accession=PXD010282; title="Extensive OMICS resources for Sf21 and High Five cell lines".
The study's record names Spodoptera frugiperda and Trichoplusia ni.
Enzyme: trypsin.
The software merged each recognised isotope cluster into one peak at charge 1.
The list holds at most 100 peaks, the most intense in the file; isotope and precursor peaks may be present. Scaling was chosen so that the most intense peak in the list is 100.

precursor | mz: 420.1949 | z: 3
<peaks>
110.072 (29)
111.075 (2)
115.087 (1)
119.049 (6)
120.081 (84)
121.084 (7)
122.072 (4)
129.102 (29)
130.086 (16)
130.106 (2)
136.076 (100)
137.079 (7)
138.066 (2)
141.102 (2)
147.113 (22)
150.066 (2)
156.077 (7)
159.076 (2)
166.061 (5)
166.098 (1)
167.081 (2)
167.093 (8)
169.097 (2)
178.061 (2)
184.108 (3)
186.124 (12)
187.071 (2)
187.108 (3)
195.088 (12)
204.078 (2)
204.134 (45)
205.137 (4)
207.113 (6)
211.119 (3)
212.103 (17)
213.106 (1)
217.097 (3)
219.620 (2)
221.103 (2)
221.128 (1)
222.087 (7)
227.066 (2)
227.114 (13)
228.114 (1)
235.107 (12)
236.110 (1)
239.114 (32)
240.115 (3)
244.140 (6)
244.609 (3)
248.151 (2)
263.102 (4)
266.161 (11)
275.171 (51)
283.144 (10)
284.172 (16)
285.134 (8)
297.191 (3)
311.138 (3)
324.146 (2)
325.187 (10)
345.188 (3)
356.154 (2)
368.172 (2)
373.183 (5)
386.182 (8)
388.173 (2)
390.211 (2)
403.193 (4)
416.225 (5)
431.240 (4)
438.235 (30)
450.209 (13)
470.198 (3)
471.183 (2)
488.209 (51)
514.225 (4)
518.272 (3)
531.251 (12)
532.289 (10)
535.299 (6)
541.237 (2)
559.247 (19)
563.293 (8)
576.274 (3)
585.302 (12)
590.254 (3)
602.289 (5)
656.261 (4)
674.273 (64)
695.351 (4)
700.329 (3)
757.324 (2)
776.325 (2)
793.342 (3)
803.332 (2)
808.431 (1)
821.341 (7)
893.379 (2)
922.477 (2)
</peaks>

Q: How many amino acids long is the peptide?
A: 11 residues in total.

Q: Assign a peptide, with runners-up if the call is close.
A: SREDADFYAGK
Confidence: confident, 99%
Lower-ranked matches: n/a

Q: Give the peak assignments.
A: imm(F) = 120.08, imm(F) isotope = 121.08, y1-H2O = 129.10, y1-NH3 = 130.09, y1-H2O isotope = 130.11, imm(Y) = 136.08, imm(Y) isotope = 137.08, y1 = 147.11, DA-CO internal = 159.08, y2-H2O = 186.12, DA internal = 187.07, y2-NH3 = 187.11, y2 = 204.13, y2 isotope = 205.14, YA-CO internal = 207.11, y4++ = 219.62, b2-NH3 = 227.11, b2-NH3 isotope = 228.11, YA internal = 235.11, YA internal isotope = 236.11, b2 = 244.14, b4++ = 244.61, DF internal = 263.10, y3 = 275.17, FY-CO internal = 283.14, FY internal = 311.14, a3 = 345.19, b3-NH3 = 356.15, b3 = 373.18, y4 = 438.24, b4-H2O = 470.20, b4-NH3 = 471.18, b4 = 488.21, a5 = 531.25, b5-H2O = 541.24, b5 = 559.25, y5 = 585.30, b6-H2O = 656.26, b6 = 674.27, y6 = 700.33, a7 = 793.34, b7-H2O = 803.33, b7 = 821.34

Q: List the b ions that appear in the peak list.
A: b2, b3, b4, b5, b6 and b7.